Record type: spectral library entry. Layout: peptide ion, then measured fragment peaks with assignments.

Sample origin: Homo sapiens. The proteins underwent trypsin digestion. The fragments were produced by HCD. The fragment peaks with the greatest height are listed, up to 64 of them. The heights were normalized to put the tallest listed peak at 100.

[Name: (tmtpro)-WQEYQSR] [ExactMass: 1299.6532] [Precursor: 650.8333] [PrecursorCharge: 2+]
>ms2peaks
136.075, 100% "immonium Y"
145.060, 9%
158.092, 18% "y1-NH3"
159.091, 15% "immonium W"
175.119, 40% "y1"
184.071, 10%
193.097, 10%
202.082, 6%
227.838, 9%
227.846, 6%
230.170, 19%
233.180, 8%
245.124, 6% "y2-NH3"
258.107, 5%
262.150, 6% "y2"
305.213, 16% "cleaved tag"
319.172, 8%
323.224, 28%
326.866, 9%
337.693, 7%
388.287, 7%
451.319, 10%
455.267, 16%
482.234, 5%
491.292, 6% "b1"
497.812, 9%
533.329, 6%
539.256, 10%
553.271, 12% "y4"
596.276, 20%
619.350, 7% "b2"
619.380, 6%
620.315, 6%
626.360, 8%
670.856, 11%
683.308, 8%
690.390, 6%
700.407, 32%
719.845, 13%
725.908, 8%
740.329, 10%
748.393, 13% "b3"
761.427, 7%
797.351, 11%
810.372, 6% "y6"
854.374, 12%
894.999, 7%
895.494, 18%
895.995, 25%
897.499, 12%
898.002, 15%
898.503, 25%
957.508, 26%
998.424, 6%
1122.497, 7%
1138.524, 12%
1139.521, 34%
1139.606, 8%
1140.522, 36%
1143.523, 17%
1144.536, 22%
1144.620, 6%
1145.624, 6%
1146.539, 28%
//
Probability correct: 0.98

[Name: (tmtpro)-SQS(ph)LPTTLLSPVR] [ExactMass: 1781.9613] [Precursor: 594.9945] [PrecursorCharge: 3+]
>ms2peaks
120.080, 12%
155.117, 8%
157.097, 3% "internal SP-CO"
158.092, 4% "y1-NH3"
159.091, 5%
169.133, 11% "internal PV-CO"
171.112, 19% "internal PT-CO"
175.118, 21% "y1"
181.097, 13% "internal PT-H2O"
185.091, 8% "internal SP"
187.144, 7% "internal TL-CO"
197.128, 9% "internal PV"
199.107, 9% "internal PT"
215.138, 7% "internal TL"
227.842, 19%
230.170, 5%
233.180, 3%
238.118, 5%
257.160, 4% "y2-NH3"
264.133, 12%
266.149, 9%
282.144, 18% "internal PTT-H2O"
295.166, 11%
300.155, 6% "internal PTT"
305.213, 9% "cleaved tag"
315.201, 8%
320.193, 6%
329.198, 25%
337.711, 59%
351.708, 7%
354.213, 22% "y3-NH3"
364.250, 3% "a1"
371.239, 17% "y3"
374.234, 5%
385.244, 3%
392.245, 25% "b1"
409.272, 3%
413.238, 5% "internal LPTT"
441.244, 12% "y4-NH3"
441.753, 4%
451.318, 12%
458.270, 46% "y4"
483.270, 4%
492.277, 6%
492.296, 3% "y9++"
520.303, 17% "b2"
553.344, 4% "y5-H2O"
571.354, 69% "y5"
588.320, 4%
589.324, 78%
674.413, 36%
684.437, 32% "y6"
685.384, 5%
701.404, 5%
702.408, 100% "b4-H3PO4"
785.484, 51% "y7"
850.512, 5%
868.521, 4% "y8-H2O"
886.532, 34% "y8"
896.517, 12%
947.566, 5%
965.574, 18% "y9-H2O"
983.586, 48% "y9"
1081.519, 3% "b7-H2O"
//
Probability correct: 0.99

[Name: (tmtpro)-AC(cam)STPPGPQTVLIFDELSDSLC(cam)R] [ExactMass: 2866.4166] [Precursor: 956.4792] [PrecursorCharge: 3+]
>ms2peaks
120.080, 24% "immonium F"
136.075, 10%
155.081, 7% "internal PG"
167.081, 10%
169.133, 7%
173.128, 7%
175.118, 18% "y1"
181.097, 6%
183.076, 6%
183.149, 14%
195.112, 6% "internal PP"
211.144, 8%
226.118, 12% "internal PQ"
227.838, 16%
227.846, 20%
230.169, 10%
252.133, 14% "internal PPG"
263.102, 6% "internal FD"
305.213, 14% "cleaved tag"
309.155, 18% "internal PQT-H2O"
318.122, 7% "y2-NH3"
323.224, 10%
327.165, 7% "internal PQT"
335.149, 9% "y2"
366.213, 7%
376.250, 14% "b1"
380.192, 6% "internal PGPQ"
388.287, 8%
418.297, 9%
450.197, 9%
451.318, 20%
477.244, 11% "internal PPGPQ"
508.339, 8%
535.263, 30% "y4"
536.284, 11% "b2"
560.281, 35%
563.280, 6%
578.291, 10% "internal PPGPQT"
623.312, 19% "b3"
642.320, 20%
649.364, 7%
650.290, 10% "y5"
651.325, 23%
659.349, 6%
677.359, 6%
680.333, 10%
691.854, 20%
696.364, 15% "a4"
706.349, 37% "b4-H2O"
724.359, 100% "b4"
737.322, 26% "y6"
790.439, 10%
808.412, 7%
819.522, 6%
850.404, 12% "y7"
975.486, 25% "b7"
979.448, 23% "y8"
1018.548, 25%
1072.536, 8% "b8"
1073.036, 14%
1094.472, 15% "y9"
1241.542, 35% "y10"
1354.623, 23% "y11"
1467.709, 28% "y12"
//
Probability correct: 0.99

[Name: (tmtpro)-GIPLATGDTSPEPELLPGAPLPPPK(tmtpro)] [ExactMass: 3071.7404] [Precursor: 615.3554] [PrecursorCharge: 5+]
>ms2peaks
120.080, 12%
155.081, 20% "internal PG"
175.119, 19%
183.149, 16% "internal IP-CO"
195.112, 7% "internal PP"
199.107, 16% "internal PE-CO"
211.143, 12% "internal IP"
226.118, 29% "internal PGA"
227.102, 49% "internal PE"
227.842, 25%
274.103, 7% "internal TGD"
274.689, 19% "y2++"
286.689, 18%
305.214, 7% "cleaved tag"
323.171, 17% "internal PGAP"
323.216, 47% "y3++"
340.186, 17% "internal PEL"
343.232, 6%
362.234, 20% "b1"
371.241, 5%
371.742, 69% "y4++"
378.750, 6%
401.213, 11%
408.259, 16%
436.254, 26% "internal PGAPL"
447.323, 12% "a2"
448.779, 6%
451.318, 29% "y1"
453.195, 9% "internal PEPE"
474.314, 8%
475.318, 100% "b2"
506.292, 5%
548.371, 71% "y2"
549.900, 28%
550.232, 34%
555.904, 27%
566.280, 7% "internal PEPEL"
582.559, 36%
582.892, 60%
588.562, 8%
588.895, 10%
589.365, 18% "y9++"
591.326, 9%
600.330, 11%
624.743, 7%
645.423, 62% "y3"
657.461, 11% "a4"
673.730, 11%
678.380, 7%
679.362, 5% "internal PEPELL"
685.455, 42% "b4"
742.476, 58% "y4"
746.789, 12%
747.285, 13%
755.297, 6%
755.793, 6%
756.492, 30% "b5"
795.776, 7%
857.539, 8% "b6"
904.474, 6%
1029.590, 8% "b8"
1130.634, 7% "b9"
1199.658, 9% "b10-H2O"
1217.665, 13% "b10"
//
Probability correct: 0.99

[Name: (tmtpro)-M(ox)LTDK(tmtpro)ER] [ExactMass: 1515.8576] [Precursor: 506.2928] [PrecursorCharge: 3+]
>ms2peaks
175.119, 20% "y1"
227.844, 5%
230.170, 5%
276.216, 4%
304.161, 2% "y2"
305.213, 5% "cleaved tag"
368.735, 13% "y3++"
388.250, 4%
388.287, 2%
426.248, 6% "y4++"
447.323, 3%
452.248, 5% "b1"
453.751, 2%
457.264, 4%
461.600, 8%
470.284, 3%
480.756, 5%
484.625, 5%
484.959, 100% "precursor-CH4SO+++"
500.288, 3% "precursor-H2O+++"
501.283, 4%
501.333, 2% "b2-CH4SO"
503.775, 2%
533.313, 5% "y6++"
560.817, 2%
575.327, 3%
575.359, 3%
576.325, 3%
581.344, 3%
612.354, 4%
637.854, 2%
639.880, 4%
640.863, 2%
645.871, 9%
646.368, 19%
646.867, 23%
648.371, 15% "b3-H2O"
648.873, 16%
649.375, 32%
662.871, 2% "b6-H2O++"
677.869, 2%
678.367, 6%
678.865, 6%
680.369, 4%
680.873, 6%
681.375, 8%
717.407, 7% "b4-CH4SO"
781.405, 2% "b4"
1065.620, 2% "y6"
1114.566, 3%
1125.605, 3%
1128.595, 3%
1130.590, 10%
1132.586, 8%
1134.594, 3%
1136.610, 3%
1138.612, 6%
1140.617, 7%
1142.630, 12%
1144.626, 7%
1158.589, 2%
1166.608, 2%
1170.616, 2%
1206.622, 2%
//
Probability correct: 0.99